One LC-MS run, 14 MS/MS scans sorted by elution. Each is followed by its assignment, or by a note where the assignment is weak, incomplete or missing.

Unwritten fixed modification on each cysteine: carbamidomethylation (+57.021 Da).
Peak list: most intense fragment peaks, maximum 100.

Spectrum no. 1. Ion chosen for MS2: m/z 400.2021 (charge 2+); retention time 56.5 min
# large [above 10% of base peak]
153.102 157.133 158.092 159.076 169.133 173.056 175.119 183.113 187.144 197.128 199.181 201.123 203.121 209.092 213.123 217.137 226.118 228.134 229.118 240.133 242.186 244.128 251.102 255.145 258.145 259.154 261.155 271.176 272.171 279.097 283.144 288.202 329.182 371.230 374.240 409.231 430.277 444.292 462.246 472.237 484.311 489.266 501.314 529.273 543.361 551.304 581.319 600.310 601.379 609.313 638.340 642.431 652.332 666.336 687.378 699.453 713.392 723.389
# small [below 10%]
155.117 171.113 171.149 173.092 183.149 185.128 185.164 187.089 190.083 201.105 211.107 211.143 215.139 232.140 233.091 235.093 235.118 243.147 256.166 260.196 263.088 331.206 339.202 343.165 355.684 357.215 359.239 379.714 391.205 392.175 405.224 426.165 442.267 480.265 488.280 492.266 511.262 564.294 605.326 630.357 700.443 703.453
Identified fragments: no assignments
Leading candidate: unknown
Observed mass: 798.390 Da
Several fragments fit a peptide of similar m/z: LGEGLVGR (2+, m/z 400.73): 171.113: b2; 175.119: y1; 232.140: y2; 331.206: y3; 444.292: y4; 501.314: y5; 630.357: y6; 687.378: y7

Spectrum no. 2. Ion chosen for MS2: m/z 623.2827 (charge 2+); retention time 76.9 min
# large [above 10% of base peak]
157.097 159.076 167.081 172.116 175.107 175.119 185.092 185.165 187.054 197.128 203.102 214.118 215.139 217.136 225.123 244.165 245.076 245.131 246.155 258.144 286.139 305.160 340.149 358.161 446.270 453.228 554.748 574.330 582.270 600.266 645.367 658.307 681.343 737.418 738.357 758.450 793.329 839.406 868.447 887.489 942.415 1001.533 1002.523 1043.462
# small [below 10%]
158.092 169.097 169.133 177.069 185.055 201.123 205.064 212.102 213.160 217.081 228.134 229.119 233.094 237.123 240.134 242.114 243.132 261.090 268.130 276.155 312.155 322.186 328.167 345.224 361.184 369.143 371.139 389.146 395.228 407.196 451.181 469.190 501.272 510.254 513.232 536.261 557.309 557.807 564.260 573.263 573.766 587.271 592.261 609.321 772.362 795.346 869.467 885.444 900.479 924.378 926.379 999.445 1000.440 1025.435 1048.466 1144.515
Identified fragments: no assignments
Leading candidate: none found
Observed mass: 1244.551 Da
Several fragments fit a peptide of similar m/z: ELDELAQTVAR (2+, m/z 622.83): 175.119: y1; 243.132: b2; 246.155: y2; 345.224: y3; 358.161: b3; 446.270: y4; 574.330: y5; 645.367: y6; 758.450: y7; 887.489: y8; 1002.523: y9

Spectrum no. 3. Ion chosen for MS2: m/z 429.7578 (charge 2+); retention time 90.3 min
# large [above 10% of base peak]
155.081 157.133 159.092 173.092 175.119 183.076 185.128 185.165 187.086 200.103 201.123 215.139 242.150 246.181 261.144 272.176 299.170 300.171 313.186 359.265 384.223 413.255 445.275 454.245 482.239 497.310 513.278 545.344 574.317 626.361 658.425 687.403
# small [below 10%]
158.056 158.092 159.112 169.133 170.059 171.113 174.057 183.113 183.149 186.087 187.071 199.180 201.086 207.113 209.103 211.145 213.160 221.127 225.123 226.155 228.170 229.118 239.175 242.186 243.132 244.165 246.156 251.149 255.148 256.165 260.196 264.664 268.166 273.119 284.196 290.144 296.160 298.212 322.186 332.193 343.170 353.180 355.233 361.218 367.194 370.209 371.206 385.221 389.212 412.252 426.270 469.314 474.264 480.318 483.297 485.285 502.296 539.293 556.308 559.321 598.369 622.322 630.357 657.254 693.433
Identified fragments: 246.181: y2; 359.265: y3; 545.344: y4; 658.425: y5; 201.086: b2; 228.170: y2-H2O; 264.664: y4-NH3^2+; 183.076: b2-H2O; 296.160: b3-H2O; 482.239: b4-H2O; 173.092: a2; 371.206: ALW internal; 413.255: LWL internal; 159.092: imm(W)
Leading candidate: EALWLVK, probability 0.50
Observed mass: 857.501 Da

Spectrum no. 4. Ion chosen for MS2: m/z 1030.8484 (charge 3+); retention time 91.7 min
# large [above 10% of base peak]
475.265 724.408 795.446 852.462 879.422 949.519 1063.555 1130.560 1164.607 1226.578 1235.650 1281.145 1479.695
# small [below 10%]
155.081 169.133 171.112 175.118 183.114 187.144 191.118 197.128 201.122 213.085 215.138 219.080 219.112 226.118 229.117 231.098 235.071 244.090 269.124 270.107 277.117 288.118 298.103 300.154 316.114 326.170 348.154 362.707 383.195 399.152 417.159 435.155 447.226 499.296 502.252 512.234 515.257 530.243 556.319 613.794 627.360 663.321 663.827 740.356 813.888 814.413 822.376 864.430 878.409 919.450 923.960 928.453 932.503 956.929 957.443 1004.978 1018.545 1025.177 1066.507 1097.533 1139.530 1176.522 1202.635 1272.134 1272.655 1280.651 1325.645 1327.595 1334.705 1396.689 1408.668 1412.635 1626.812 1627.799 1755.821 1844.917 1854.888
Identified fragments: no assignments
Leading candidate: not identified
Observed mass: 3089.523 Da

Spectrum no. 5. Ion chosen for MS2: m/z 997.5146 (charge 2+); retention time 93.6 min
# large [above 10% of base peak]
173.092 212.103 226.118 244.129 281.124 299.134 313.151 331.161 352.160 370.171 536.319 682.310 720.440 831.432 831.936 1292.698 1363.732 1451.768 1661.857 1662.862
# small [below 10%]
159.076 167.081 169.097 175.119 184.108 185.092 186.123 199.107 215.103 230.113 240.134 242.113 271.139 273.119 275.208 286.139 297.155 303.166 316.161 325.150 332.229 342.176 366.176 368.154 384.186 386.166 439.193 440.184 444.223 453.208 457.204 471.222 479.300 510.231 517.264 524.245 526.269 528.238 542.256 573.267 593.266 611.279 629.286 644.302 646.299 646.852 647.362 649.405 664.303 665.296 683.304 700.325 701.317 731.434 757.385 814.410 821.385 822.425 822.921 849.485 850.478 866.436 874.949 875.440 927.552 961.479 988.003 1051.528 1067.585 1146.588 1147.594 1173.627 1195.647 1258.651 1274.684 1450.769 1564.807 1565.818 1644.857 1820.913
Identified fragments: no assignments
Leading candidate: unidentified
Observed mass: 1993.015 Da
Several fragments fit a peptide of similar m/z: TAASPNSAPQAFEALGFGKK (2+, m/z 996.51): 173.092: b2; 244.129: b3; 275.208: y2; 331.161: b4; 332.229: y3; 479.300: y4; 536.319: y5; 542.256: b6; 629.286: b7; 649.405: y6; 700.325: b8; 720.440: y7; 849.485: y8; 1067.585: y10; 1195.647: y11; 1292.698: y12; 1363.732: y13; 1450.769: y14; 1564.807: y15; 1661.857: y16

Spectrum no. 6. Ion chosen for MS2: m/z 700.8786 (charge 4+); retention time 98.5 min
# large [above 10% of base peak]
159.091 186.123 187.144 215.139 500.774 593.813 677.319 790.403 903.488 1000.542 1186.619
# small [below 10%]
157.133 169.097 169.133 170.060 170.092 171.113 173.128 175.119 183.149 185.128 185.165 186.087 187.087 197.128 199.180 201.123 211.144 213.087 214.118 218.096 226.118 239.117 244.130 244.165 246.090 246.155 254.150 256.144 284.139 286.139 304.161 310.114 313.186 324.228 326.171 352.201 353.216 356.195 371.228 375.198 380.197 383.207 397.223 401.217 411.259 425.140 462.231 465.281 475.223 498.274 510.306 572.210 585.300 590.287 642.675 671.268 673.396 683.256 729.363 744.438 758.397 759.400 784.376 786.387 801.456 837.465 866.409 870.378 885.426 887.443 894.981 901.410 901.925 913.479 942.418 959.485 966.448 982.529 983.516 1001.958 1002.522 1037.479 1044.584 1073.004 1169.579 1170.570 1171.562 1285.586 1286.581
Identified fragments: no assignments
Leading candidate: none found
Observed mass: 2799.485 Da

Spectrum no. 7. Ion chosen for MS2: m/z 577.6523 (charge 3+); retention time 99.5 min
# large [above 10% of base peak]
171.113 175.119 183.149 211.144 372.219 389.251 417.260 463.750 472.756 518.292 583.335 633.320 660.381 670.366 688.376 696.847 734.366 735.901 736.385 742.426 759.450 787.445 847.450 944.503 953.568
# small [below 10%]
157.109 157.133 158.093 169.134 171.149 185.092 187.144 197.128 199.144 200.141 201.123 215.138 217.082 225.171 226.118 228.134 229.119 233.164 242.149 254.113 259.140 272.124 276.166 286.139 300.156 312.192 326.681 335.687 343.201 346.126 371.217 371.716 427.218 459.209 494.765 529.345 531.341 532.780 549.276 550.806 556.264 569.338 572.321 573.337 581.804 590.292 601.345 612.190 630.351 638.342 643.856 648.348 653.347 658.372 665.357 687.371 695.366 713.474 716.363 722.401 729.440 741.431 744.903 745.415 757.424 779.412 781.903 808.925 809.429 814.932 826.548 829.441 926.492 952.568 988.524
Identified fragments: no assignments
Leading candidate: no peptide assigned
Observed mass: 1729.935 Da

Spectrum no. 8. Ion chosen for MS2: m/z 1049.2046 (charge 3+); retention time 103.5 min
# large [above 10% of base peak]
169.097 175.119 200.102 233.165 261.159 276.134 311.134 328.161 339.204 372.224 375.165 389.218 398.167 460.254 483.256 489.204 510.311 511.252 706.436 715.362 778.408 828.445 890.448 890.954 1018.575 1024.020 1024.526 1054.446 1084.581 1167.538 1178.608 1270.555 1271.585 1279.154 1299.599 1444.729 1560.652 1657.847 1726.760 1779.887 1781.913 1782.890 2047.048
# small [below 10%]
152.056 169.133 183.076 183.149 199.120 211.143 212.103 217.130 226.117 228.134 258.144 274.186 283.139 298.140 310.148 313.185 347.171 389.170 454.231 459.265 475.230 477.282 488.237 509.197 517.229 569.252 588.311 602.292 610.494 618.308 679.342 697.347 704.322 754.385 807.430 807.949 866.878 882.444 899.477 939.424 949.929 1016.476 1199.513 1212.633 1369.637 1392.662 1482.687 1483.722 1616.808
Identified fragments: no assignments
Leading candidate: none found
Observed mass: 3144.592 Da
Several fragments fit a peptide of similar m/z: LFQAQPANDLPAVPNYNICPTNPVHVVR (3+, m/z 1048.87): 175.119: y1; 261.159: b2; 274.186: y2; 389.218: b3; 460.254: b4; 510.311: y4; 588.311: b5; 706.436: y6; 1018.575: y9; 1178.608: y10; 1779.887: y15; 2047.048: y18

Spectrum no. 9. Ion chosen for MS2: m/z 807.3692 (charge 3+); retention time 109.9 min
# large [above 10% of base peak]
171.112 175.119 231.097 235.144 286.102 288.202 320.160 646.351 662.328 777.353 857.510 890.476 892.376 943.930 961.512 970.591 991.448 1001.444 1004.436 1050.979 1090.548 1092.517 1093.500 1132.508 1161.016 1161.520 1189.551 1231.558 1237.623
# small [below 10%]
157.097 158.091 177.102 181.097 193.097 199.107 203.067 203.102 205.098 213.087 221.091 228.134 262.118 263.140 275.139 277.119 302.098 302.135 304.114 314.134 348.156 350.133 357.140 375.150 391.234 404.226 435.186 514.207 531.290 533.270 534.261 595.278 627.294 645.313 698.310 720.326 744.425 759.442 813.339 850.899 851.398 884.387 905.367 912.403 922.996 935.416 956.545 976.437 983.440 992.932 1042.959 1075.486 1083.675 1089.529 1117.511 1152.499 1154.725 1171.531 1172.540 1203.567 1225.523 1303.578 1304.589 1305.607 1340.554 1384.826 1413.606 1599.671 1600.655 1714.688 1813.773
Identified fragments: no assignments
Leading candidate: not identified
Observed mass: 2419.086 Da
Several fragments fit a peptide of similar m/z: SDTAFEAMILETQR (2+, m/z 806.38): 175.119: y1; 203.067: b2; 304.114: b3; 375.150: b4; 404.226: y3; 533.270: y4; 646.351: y5; 890.476: y7; 961.512: y8; 1237.623: y10

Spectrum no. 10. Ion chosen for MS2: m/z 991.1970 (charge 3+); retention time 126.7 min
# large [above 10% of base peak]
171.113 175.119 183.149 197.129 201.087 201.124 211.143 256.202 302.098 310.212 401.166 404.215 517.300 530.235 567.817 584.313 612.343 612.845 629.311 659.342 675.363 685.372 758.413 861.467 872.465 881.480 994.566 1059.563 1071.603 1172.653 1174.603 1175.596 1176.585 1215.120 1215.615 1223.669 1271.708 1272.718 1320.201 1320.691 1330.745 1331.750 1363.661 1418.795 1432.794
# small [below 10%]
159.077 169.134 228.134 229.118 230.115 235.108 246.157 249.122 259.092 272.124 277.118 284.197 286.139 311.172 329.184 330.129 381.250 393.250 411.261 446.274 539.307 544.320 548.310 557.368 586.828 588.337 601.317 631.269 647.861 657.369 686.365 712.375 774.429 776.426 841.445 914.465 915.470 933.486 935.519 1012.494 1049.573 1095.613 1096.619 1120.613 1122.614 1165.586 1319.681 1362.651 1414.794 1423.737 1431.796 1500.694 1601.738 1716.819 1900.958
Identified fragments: no assignments
Leading candidate: no confident match
Observed mass: 2970.569 Da
Several fragments fit a peptide of similar m/z: DGEVFTPIANGTFLAGITR (2+, m/z 990.01): 175.119: y1; 302.098: b3; 401.166: b4; 446.274: y4; 1049.573: y10; 1120.613: y11; 1330.745: y13; 1431.796: y14

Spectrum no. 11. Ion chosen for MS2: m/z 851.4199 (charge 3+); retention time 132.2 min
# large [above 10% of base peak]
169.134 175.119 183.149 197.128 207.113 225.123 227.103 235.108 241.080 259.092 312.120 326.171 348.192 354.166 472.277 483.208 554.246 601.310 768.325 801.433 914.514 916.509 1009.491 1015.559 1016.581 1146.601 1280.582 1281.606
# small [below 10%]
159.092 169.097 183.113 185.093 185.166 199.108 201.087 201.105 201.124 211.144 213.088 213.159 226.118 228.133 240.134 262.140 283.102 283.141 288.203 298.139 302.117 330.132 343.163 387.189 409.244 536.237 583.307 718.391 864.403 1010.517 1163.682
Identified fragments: no assignments
Leading candidate: no confident match
Observed mass: 2551.238 Da

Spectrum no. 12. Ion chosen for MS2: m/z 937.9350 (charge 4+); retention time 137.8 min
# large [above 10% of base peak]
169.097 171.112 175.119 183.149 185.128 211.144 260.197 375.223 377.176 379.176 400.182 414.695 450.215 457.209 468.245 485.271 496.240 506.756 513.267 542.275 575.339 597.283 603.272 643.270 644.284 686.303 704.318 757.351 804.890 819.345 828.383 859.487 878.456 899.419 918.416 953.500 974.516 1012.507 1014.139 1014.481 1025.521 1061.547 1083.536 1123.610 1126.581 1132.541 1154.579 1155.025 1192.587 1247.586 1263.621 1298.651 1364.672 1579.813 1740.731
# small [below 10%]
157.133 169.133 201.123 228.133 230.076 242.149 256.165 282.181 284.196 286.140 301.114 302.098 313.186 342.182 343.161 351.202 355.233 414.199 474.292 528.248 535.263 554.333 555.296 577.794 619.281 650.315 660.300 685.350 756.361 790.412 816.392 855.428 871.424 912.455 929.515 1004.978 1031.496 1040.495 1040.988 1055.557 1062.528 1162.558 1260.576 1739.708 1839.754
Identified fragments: 377.176: y3; 603.272: y5; 704.318: y6; 819.345: y7; 918.416: y8; 1031.496: y9; 1132.541: y10; 1247.586: y11; 1739.708: y15; 686.303: b6; 757.351: b7; 379.176: b7^2+; 828.383: b8; 414.695: b8^2+; 899.419: b9; 450.215: b9^2+; 1012.507: b10; 506.756: b10^2+; 1083.536: b11; 542.275: b11^2+; 1154.579: b12; 577.794: b12^2+; 1062.528: b21^2+; 1014.481: y9-NH3; 871.424: a9; 1126.581: a12; 157.133: AL-CO internal; 169.097: AP internal; 183.149: PI-CO internal; 185.128: AL internal; 211.144: PI internal; 256.165: AAL internal; 282.181: API internal; 302.098: DAD internal; 342.182: PIM internal; 343.161: AEAA internal; 457.209: PIMD internal; 528.248: PIMDA internal; 643.270: PIMDAD internal
Leading candidate: REEAEAAAALAAPIMDADIVDDDFDTLVDTPESRD at M+1, probability 0.90
Calculated monoisotopic mass: 3746.7105 Da | Explained intensity: 54% | Observed mass: 3747.711 Da (M+1 peak)

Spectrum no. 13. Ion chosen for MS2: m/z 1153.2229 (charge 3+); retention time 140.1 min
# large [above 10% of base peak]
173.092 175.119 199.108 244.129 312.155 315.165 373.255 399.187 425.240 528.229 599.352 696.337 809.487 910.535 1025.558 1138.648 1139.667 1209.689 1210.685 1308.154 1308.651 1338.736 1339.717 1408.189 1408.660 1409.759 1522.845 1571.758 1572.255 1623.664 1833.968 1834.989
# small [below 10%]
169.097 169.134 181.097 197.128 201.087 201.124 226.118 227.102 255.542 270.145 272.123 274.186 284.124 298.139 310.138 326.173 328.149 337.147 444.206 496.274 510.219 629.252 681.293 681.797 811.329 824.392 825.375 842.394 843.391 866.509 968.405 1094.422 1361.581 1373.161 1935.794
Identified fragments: no assignments
Leading candidate: none found
Observed mass: 3456.647 Da

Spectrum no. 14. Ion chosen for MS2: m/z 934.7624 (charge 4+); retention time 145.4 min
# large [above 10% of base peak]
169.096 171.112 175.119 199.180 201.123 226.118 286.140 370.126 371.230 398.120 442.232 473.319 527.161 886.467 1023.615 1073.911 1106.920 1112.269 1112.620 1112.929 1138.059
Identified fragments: no assignments
Leading candidate: no confident match
Observed mass: 3735.020 Da

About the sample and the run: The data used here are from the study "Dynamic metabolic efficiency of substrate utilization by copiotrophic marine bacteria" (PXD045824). Species in the dataset: Alteromonas macleodii and Ruegeria pomeroyi DSS-3. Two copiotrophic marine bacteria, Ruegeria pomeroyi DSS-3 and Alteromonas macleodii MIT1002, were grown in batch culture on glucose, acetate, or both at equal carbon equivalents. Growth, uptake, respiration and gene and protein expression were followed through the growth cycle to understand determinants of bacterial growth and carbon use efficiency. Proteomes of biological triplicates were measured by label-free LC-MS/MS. Protein extracts, tryptic digest; trap and C18 Reprosil-Gold nanoLC column, 190 min formic acid/acetonitrile gradient; Orbitrap Fusion, orbitrap MS1 at 240000 resolution, data-dependent ion-trap MS/MS, label-free. Sample conditions: strain: DSS-3; material: cells; medium: acetate. Digestion enzyme: trypsin. Instrument of acquisition: Orbitrap Fusion.